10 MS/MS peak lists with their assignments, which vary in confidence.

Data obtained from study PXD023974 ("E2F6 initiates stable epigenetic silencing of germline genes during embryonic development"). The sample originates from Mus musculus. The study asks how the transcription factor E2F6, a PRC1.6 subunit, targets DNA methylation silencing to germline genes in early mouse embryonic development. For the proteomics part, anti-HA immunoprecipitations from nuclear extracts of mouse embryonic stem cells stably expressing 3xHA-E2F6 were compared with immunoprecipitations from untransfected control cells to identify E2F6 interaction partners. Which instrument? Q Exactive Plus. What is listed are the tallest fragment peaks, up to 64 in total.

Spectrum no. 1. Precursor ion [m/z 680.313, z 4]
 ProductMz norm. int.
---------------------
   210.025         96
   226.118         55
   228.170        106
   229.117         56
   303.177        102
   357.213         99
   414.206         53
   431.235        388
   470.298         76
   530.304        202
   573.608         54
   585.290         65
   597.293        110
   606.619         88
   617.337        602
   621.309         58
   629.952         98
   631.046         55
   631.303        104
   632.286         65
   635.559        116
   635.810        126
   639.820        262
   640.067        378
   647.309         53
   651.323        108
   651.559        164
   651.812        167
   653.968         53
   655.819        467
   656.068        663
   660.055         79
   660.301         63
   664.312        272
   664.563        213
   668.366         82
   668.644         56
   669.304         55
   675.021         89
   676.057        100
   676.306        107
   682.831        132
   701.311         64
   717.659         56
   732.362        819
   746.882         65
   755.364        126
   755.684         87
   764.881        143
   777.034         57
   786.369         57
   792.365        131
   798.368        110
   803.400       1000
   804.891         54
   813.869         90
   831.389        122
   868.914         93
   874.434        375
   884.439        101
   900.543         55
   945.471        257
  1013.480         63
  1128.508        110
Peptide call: KVELS(+79.97)ESEEDKGSKM(+15.99)AAADSVQQR, 70%; else KVELSES(+79.97)EEDKGSKM(+15.99)AAADSVQQR, 30%
Same sequence; the site is what is uncertain.
Labelled peaks (top candidate):
b2 228.170
VE internal 229.117
y2 303.177
b3 357.213
y3-NH3 414.206
y3 431.235
b4 470.298
y4 530.304
y5 617.337
p-H3PO4(4+) 655.819
p-H3PO4(4+) iso1 656.068
p-CH4SO(4+) 664.312
p-CH4SO(4+) iso1 664.563
b6-H3PO4 668.366
p-NH3(4+) 676.057
p-NH3(4+) iso1 676.306
y13(2+) 682.831
b19(3+) 701.311
y6 732.362
y14(2+) 746.882
b14-H3PO4(2+) 764.881
y7-NH3 786.369
y7 803.400
b14(2+) 813.869
y16(2+) 868.914
y8 874.434
b8-H3PO4 884.439
y9 945.471
b9-H3PO4 1013.480
b10-H3PO4 1128.508

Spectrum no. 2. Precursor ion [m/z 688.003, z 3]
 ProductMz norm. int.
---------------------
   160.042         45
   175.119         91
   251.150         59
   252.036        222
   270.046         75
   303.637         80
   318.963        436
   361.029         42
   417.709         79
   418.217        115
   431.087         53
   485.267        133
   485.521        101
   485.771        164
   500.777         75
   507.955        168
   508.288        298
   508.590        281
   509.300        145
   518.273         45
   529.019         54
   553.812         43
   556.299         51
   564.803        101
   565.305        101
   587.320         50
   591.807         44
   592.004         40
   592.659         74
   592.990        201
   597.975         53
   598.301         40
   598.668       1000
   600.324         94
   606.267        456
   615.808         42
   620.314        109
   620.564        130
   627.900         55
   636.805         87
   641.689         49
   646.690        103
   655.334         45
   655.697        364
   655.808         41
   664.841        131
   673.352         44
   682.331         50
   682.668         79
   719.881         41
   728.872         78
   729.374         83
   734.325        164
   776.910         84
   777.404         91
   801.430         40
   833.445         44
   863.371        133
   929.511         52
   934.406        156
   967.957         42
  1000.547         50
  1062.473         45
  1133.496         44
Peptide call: KKEKTEGQAQAEQPSC(+57.02)SR, 99%
Labelled peaks:
y1 175.119
y5(2+) 303.637
b9(2+) 500.777
b10-NH3(2+) 556.299
b10(2+) 564.803
b10(2+) iso1 565.305
b11-NH3(2+) 591.807
b11(2+) 600.324
y5 606.267
b12(2+) 664.841
p-NH3(3+) 682.331
p-NH3(3+) iso1 682.668
b13-H2O(2+) 719.881
b13(2+) 728.872
b13(2+) iso1 729.374
y6 734.325
b14(2+) 777.404
y7 863.371
b8 929.511
y8 934.406
b9 1000.547
y9 1062.473
y10 1133.496

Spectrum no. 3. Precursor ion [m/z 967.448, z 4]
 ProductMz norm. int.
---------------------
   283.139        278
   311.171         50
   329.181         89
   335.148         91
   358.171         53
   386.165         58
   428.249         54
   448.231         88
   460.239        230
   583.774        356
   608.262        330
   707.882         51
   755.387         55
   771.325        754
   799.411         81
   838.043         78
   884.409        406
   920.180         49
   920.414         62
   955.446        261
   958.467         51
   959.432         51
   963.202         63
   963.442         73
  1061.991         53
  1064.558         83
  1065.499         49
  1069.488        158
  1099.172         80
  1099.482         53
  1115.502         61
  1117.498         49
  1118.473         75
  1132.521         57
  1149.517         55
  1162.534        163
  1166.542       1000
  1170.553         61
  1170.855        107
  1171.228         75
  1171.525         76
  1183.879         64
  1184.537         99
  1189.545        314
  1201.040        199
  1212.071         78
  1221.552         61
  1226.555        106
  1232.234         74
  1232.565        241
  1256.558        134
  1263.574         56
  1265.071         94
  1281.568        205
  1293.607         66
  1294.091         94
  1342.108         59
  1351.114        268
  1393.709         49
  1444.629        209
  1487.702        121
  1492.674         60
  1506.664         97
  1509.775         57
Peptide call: no reliable match

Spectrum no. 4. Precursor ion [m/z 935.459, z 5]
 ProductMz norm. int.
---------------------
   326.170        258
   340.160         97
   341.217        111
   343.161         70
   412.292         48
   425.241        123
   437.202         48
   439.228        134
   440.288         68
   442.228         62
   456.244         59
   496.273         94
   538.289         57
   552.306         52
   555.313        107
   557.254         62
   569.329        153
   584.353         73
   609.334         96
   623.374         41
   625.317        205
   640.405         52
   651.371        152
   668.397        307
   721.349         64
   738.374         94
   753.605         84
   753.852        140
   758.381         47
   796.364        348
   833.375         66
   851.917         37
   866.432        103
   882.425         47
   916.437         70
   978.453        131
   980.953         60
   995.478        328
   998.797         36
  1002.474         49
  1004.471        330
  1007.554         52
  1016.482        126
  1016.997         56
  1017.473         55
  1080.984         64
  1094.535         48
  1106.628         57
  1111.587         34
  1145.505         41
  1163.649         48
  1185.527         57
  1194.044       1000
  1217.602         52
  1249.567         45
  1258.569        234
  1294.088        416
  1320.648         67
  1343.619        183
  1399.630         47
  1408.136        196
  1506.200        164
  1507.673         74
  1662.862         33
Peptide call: LLNVEVPQNVGLEQEPVEVAEPEEAEEEQEVSKNSGC(+57.02)PSKPR, 99%
Labelled peaks:
EVP internal 326.170
PQN internal 340.160
b3 341.217
NVE internal 343.161
a4 412.292
VEVP internal 425.241
VPQN internal 439.228
b4 440.288
NVEV internal 442.228
LNVE internal 456.244
PVEVA internal 496.273
b5-NH3 552.306
b5 569.329
y5 584.353
PQNVGL internal 609.334
PVEVAE internal 625.317
a6 640.405
b6-NH3 651.371
b6 668.397
y21(3+) 796.364
y15(2+) 851.917
y16(2+) 916.437
y17(2+) 980.953
y9 1002.474
y27(3+) 1004.471
b9 1007.554
y18(2+) 1016.482
y18(2+) iso1 1016.997
y19(2+) 1080.984
b10 1106.628
y20(2+) 1145.505
b11 1163.649
y21-NH3(2+) 1185.527
y21(2+) 1194.044
y11 1217.602
y22-H2O(2+) 1249.567
y22(2+) 1258.569
y23(2+) 1294.088
y24(2+) 1343.619
y25-NH3(2+) 1399.630
y25(2+) 1408.136
y27(2+) 1506.200
b15 1662.862

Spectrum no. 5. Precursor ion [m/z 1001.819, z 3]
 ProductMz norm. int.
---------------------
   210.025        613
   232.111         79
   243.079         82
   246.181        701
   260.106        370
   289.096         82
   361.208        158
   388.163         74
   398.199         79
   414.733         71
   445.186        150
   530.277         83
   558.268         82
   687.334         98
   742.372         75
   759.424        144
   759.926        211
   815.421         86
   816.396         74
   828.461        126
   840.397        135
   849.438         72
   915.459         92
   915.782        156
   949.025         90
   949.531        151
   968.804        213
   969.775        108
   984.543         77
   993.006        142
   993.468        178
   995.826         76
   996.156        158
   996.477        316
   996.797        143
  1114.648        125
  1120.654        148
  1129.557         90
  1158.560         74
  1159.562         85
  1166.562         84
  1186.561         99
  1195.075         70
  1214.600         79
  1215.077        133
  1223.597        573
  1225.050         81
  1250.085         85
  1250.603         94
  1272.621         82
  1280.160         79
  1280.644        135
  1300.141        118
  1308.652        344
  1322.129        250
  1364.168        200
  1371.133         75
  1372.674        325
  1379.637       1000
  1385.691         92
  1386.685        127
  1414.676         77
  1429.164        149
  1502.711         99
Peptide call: VC(+57.02)QGIGMVNRVGMVETNSQDRPVDDVK, 99%
Labelled peaks:
a2 232.111
y2 246.181
b2 260.106
C(+57.02)Q internal 289.096
y3 361.208
b3 388.163
y7(2+) 414.733
b4 445.186
a5 530.277
b5 558.268
y12(2+) 687.334
b14-H2O(2+) 742.372
y7 828.461
y25(3+) 915.459
y25(3+) iso1 915.782
y26(3+) 968.804
p-H2O(3+) 995.826
p-NH3(3+) 996.156
p-NH3(3+) iso1 996.477
p-NH3(3+) iso2 996.797
y20(2+) 1129.557
y10 1158.560
y10 iso1 1159.562
b21(2+) 1166.562
y21-NH3(2+) 1186.561
y21(2+) 1195.075
b11 1214.600
b22(2+) 1215.077
y22(2+) 1223.597
y11 1272.621
y23(2+) 1280.160
y23(2+) iso1 1280.644
y24-NH3(2+) 1300.141
y24(2+) 1308.652
b24(2+) 1322.129
y25-NH3(2+) 1364.168
b25-NH3(2+) 1371.133
y25(2+) 1372.674
b25(2+) 1379.637
b26(2+) 1429.164
y13 1502.711

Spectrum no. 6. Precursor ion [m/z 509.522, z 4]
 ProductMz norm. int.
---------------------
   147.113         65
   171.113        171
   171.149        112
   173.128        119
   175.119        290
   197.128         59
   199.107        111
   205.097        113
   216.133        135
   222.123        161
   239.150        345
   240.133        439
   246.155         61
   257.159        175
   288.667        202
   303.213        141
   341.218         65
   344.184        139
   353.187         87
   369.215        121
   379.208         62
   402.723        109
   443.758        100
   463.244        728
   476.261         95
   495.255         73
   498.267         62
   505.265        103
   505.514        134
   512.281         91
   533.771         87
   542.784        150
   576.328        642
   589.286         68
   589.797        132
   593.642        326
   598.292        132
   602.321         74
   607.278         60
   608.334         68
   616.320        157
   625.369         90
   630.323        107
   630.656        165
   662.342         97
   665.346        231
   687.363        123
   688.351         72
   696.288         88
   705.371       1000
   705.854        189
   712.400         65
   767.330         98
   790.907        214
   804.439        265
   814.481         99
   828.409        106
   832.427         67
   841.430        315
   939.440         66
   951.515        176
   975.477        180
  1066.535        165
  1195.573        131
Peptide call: KQPTGLSKEDFVEIC(+57.02)KR, 99%
Labelled peaks:
GL internal 171.113
y1 175.119
PT internal 199.107
SK internal 216.133
b2-H2O 239.150
b2-NH3 240.133
b2 257.159
y4(2+) 288.667
y2 303.213
y5-H2O(2+) 344.184
y5(2+) 353.187
PTGL internal 369.215
y6(2+) 402.723
y3 463.244
y7(2+) 476.261
b5-NH3 495.255
p-NH3(4+) 505.265
p-NH3(4+) iso1 505.514
b5 512.281
y8(2+) 533.771
b10(2+) 542.784
y4 576.328
y9-H2O(2+) 589.286
y15(3+) 593.642
y9(2+) 598.292
b6-NH3 608.334
b11(2+) 616.320
b6 625.369
y10(2+) 662.342
y5-H2O 687.363
y5-NH3 688.351
y5 705.371
y11(2+) 705.854
b7 712.400
y13(2+) 790.907
y6 804.439
y14-H2O(2+) 832.427
y14(2+) 841.430
y7 951.515
y8 1066.535
y9 1195.573

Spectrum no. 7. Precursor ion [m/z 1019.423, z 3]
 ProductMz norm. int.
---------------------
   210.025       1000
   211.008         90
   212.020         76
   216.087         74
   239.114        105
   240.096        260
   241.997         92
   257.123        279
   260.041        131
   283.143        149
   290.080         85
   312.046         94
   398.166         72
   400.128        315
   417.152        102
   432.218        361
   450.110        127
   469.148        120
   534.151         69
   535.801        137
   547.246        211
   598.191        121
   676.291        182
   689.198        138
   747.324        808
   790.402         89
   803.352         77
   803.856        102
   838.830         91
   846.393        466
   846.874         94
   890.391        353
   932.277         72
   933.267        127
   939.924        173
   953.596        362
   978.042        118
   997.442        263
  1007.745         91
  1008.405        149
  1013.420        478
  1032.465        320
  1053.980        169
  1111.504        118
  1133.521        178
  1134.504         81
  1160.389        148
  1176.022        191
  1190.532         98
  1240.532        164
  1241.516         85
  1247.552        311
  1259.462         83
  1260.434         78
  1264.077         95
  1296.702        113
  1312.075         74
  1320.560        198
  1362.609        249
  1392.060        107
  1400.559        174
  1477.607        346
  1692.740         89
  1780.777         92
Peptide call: QQC(+57.02)C(+57.02)EEDLDVSSKDDGGTWVAEDAGER, 99%
Labelled peaks:
b2-H2O 239.114
b2-NH3 240.096
b2 257.123
C(+57.02)E internal 290.080
b3-NH3 400.128
b3 417.152
y4 432.218
C(+57.02)C(+57.02)E internal 450.110
C(+57.02)EED internal 534.151
y5 547.246
y6 676.291
b5-NH3 689.198
y7 747.324
y15(2+) 803.352
y15(2+) iso1 803.856
b14-H2O(2+) 838.830
y8 846.393
y16(2+) 846.874
y17(2+) 890.391
b7-H2O 932.277
b7-NH3 933.267
y18(2+) 939.924
y19(2+) 997.442
p-H2O(3+) 1013.420
y9 1032.465
y20(2+) 1053.980
y21(2+) 1111.504
y10 1133.521
b9-H2O 1160.389
y22(2+) 1176.022
y11 1190.532
y23(2+) 1240.532
y12 1247.552
b10-H2O 1259.462
b10-NH3 1260.434
y24(2+) 1320.560
y13 1362.609
y25-NH3(2+) 1392.060
y25(2+) 1400.559
y14 1477.607
y16 1692.740

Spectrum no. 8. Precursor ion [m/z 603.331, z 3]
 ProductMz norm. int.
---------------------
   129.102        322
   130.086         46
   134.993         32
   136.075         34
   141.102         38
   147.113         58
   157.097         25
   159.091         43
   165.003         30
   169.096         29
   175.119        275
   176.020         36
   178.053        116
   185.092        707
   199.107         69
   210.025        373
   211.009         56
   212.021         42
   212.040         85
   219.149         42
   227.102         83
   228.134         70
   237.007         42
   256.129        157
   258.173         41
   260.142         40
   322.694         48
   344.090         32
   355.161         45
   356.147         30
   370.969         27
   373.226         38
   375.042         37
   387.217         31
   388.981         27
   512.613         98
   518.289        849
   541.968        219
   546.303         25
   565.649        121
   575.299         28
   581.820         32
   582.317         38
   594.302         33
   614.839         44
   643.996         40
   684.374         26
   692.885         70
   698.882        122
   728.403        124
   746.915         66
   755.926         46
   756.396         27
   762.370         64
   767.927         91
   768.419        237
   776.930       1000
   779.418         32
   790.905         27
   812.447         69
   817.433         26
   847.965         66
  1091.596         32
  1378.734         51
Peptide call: (+42.01)-AAAPAGVGRLEEEALRR, 99%
Labelled peaks:
AP-CO internal 141.102
a2 157.097
AP internal 169.096
y1 175.119
b2 185.092
a3 228.134
b3 256.129
y4(2+) 258.173
y5(2+) 322.694
y6(2+) 387.217
y14(3+) 518.289
y15(3+) 541.968
y16(3+) 565.649
y10(2+) 614.839
y12-NH3(2+) 684.374
y12(2+) 692.885
y13(2+) 728.403
y6-NH3 756.396
y14-H2O(2+) 767.927
y14-NH3(2+) 768.419
y14(2+) 776.930
y15(2+) 812.447
b16(2+) 817.433
y16(2+) 847.965

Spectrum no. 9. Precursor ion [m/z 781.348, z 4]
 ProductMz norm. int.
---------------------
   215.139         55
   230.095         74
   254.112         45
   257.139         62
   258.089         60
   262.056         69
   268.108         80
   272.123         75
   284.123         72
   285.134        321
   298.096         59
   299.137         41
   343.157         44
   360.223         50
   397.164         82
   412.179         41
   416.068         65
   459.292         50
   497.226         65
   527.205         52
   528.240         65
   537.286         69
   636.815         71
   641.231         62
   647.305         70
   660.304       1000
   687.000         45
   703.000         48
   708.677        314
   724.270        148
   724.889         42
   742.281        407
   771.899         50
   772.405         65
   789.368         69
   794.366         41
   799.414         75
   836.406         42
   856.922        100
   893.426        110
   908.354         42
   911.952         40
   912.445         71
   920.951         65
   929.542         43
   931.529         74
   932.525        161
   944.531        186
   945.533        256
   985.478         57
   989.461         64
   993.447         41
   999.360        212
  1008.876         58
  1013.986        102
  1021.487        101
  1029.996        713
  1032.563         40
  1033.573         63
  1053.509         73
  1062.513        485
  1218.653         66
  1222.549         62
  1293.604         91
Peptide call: unidentified

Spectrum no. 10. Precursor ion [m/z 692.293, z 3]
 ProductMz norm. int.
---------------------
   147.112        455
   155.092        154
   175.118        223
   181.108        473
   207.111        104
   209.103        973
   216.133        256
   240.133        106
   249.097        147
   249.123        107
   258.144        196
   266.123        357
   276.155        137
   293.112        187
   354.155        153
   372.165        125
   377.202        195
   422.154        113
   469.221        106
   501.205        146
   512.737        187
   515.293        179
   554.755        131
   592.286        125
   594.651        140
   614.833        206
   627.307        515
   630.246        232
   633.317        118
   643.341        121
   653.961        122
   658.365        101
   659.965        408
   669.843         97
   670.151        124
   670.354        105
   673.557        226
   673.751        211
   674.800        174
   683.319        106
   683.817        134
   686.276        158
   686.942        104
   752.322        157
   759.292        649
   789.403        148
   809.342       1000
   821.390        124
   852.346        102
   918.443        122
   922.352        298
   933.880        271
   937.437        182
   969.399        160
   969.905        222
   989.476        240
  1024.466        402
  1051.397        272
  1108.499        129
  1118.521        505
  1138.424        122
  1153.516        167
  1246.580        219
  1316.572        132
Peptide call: HAYEEEYESKGC(+57.02)SQTEK, 99%
Labelled peaks:
y1 147.112
a2 181.108
b2 209.103
SK internal 216.133
y2-H2O 258.144
y2 276.155
YE internal 293.112
b3-H2O 354.155
b3 372.165
y3 377.202
YEE internal 422.154
y8(2+) 469.221
b4 501.205
y9(2+) 512.737
y5 592.286
b5 630.246
y6 752.322
b6 759.292
y7 809.342
y14(2+) 852.346
b7 922.352
y15(2+) 933.880
y8 937.437
y16(2+) 969.399
y16(2+) iso1 969.905
y9 1024.466
b8 1051.397
b9 1138.424
y10 1153.516
y11 1316.572